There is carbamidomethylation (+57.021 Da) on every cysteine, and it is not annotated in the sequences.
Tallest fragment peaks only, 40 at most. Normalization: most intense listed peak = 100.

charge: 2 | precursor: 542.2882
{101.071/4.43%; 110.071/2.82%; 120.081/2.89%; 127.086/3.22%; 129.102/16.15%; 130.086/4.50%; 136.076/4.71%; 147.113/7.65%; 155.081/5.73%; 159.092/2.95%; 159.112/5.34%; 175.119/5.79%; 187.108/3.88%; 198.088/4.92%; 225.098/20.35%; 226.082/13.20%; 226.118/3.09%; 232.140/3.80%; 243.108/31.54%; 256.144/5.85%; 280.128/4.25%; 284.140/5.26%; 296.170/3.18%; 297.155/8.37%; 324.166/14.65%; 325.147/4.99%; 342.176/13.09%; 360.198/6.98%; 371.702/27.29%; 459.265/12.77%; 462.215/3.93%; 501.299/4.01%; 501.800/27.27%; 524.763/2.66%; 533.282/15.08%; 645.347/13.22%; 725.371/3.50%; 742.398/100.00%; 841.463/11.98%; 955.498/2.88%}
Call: QNVPWVQGR, 0.99
Modified residues: none
Molecular formula: C48H74N16O13
Theoretical neutral mass: 1082.5621 Da
Error: -0.3 ppm
Share of listed intensity explained: 72%
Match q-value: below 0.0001
From protein: Acetyl-coenzyme A synthetase (AXG93_868s1380, A0A176VK83)
Residues: 278-286
Organism: Marchantia polymorpha
Peak assignments: 742.398: y6 | 243.108: b2 | 371.702: y6++ | 225.098: b2-H2O | 533.282: precursor-H2O++ | 324.166: b3-H2O | 645.347: y5 | 226.082: b2-NH3 | 342.176: b3 | 459.265: y4 | 841.463: y7 | 360.198: y3 | 256.144: PW-CO internal | 175.119: y1 | 284.140: PW internal | 325.147: b3-NH3 | 101.071: a1 | 232.140: y2 | 725.371: y6-NH3 | 159.092: immonium W

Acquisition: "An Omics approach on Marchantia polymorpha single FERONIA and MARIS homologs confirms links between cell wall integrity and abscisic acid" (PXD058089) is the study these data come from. Organism(s): Marchantia polymorpha. Conditions of this sample: run type: fraction series; material: thallus with rhizoids; pooled conditions: Tak-1, Tak-2, Mpfer-1, Mpmri-1; extract: strong cation exchange fractionation; fraction: SCX fraction 8. The proteins were cleaved with trypsin. Precursors were fragmented using HCD; instrument: Q Exactive Plus.